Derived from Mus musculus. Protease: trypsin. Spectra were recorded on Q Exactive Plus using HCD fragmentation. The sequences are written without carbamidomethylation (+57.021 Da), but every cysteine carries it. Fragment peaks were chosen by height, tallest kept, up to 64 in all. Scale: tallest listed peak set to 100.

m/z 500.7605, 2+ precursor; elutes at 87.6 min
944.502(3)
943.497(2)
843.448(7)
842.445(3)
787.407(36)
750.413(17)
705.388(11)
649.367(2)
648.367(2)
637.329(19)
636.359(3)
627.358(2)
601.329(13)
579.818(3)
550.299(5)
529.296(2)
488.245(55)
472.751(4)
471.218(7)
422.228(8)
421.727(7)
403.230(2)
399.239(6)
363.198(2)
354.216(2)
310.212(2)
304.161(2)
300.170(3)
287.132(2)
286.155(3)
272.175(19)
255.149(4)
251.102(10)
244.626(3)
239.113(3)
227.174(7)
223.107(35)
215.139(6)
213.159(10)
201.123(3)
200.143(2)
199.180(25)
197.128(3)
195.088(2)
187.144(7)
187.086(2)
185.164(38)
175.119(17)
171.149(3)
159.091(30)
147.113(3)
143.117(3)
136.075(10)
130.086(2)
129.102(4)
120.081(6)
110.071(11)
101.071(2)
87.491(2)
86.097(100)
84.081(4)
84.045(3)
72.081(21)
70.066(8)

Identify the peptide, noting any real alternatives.
SYLSFVER, 99%

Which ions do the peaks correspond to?
Imm-L/I: 86.097
a2: 223.107
Imm-V: 72.081
y5: 637.329
y1: 175.119
y6: 750.413
Imm-Y: 136.075
b2: 251.102
Imm-F: 120.081
y4: 550.299
Imm-E-H2O: 84.045
y2: 304.161
y3: 403.230
y2-NH3: 287.132
Likely interfering peptide: LILTLTHGSVVSTR/3 at m/z 499.63, with b2 227.174, y3 363.198, y6 648.367, y7 705.388, y8 842.445, y9 943.497